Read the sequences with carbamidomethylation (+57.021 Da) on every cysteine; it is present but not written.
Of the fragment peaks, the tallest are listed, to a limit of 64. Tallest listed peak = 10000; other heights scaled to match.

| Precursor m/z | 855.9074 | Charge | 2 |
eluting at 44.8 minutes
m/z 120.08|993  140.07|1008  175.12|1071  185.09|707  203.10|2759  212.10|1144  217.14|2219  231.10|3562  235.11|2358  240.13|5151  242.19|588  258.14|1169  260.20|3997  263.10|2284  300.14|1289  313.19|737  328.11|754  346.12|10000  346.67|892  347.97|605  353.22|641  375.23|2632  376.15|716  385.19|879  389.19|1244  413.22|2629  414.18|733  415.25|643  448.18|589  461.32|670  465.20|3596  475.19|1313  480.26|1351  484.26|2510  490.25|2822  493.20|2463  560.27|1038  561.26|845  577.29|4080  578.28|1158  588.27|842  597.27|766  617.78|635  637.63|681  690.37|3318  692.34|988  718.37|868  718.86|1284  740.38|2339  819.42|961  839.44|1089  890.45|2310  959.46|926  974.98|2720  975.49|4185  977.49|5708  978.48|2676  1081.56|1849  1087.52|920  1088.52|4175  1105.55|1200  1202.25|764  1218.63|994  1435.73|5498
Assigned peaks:
b3+	346.12
y9+	977.49
y10-NH3+	1088.52
y5+	577.29
y2+	260.20
a4+	465.20
b2+	231.10
y6+	690.37
y4+	490.25
a2+	203.10
y3+	375.23
b4+	493.20
internal-DF-CO	235.11
y8+	890.45
internal-DF	263.10
b4-H2O+	475.19
y10+	1105.55
y11+	1218.63
F immonium	120.08
y7+	819.42
y9-H2O+	959.46
y10-H2O+	1087.52
b5-H2O+	588.27
b3-H2O+	328.11
y2-H2O+	242.19
Potential peptides: {"TEDFIQSAEISN(deam)DLK": "firm"}
Modifications: deamidation on N12
Elemental formula: C73H115N17O30
Monoisotopic mass: 1709.7996 Da
Share of listed intensity explained: 53%
Cleavages seen: 12 of 14
From protein: Ataxin-1 (ATXN1, P54253)
Species: Homo sapiens
Measured neutral mass: 1709.800 Da
Order not shown by the fragments: T1-E2, L14-K15

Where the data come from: Taxon: Homo sapiens. Cleaved with trypsin. Acquired with HCD fragmentation.